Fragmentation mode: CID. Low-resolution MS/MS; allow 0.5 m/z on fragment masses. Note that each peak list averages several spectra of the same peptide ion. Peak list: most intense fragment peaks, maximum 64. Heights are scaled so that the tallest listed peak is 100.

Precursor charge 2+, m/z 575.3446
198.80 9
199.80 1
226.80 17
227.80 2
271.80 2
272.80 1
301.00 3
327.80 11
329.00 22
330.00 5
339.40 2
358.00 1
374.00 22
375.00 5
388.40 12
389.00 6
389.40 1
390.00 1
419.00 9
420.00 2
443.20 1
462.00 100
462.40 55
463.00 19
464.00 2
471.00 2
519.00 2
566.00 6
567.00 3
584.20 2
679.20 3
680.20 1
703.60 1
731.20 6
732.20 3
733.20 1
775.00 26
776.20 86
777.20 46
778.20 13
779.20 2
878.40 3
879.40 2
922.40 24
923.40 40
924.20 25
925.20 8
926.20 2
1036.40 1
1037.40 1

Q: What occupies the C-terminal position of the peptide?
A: Arginine, R.

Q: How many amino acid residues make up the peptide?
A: Length: 9 residues.

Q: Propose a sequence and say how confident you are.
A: ILFPIFFPR
Confidence in the match: near certain

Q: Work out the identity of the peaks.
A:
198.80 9 ?
199.80 1 ?
226.80 17 b2+
227.80 2 ?
271.80 2 ?
272.80 1 ?
301.00 3 ?
327.80 11 ?
329.00 22 ?
330.00 5 ?
339.40 2 ?
358.00 1 ?
374.00 22 b3+
375.00 5 b3+ iso1
388.40 12 y6++
389.00 6 ?
389.40 1 ?
390.00 1 ?
419.00 9 y3+
420.00 2 y3+ iso1
443.20 1 ?
462.00 100 y7++
462.40 55 ?
463.00 19 ?
464.00 2 ?
471.00 2 ?
519.00 2 ?
566.00 6 ?
567.00 3 ?
584.20 2 b5+
679.20 3 y5+
680.20 1 y5+ iso1
703.60 1 ?
731.20 6 b6+
732.20 3 b6+ iso1
733.20 1 ?
775.00 26 ?
776.20 86 y6+
777.20 46 y6+ iso1
778.20 13 ?
779.20 2 ?
878.40 3 b7+
879.40 2 b7+ iso1
922.40 24 ?
923.40 40 y7+
924.20 25 ?
925.20 8 ?
926.20 2 ?
1036.40 1 ?
1037.40 1 ?

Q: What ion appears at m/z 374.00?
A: m/z 374.00 = b3+; the first 3 residues (ILF), charge 1+.

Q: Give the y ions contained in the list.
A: y3, y5, y6 and y7.

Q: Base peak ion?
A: The signal at m/z 462.00 is annotated y7++: the last 7 residues (FPIFFPR), charge 2+.

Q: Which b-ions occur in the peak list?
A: b2, b3, b5, b6 and b7.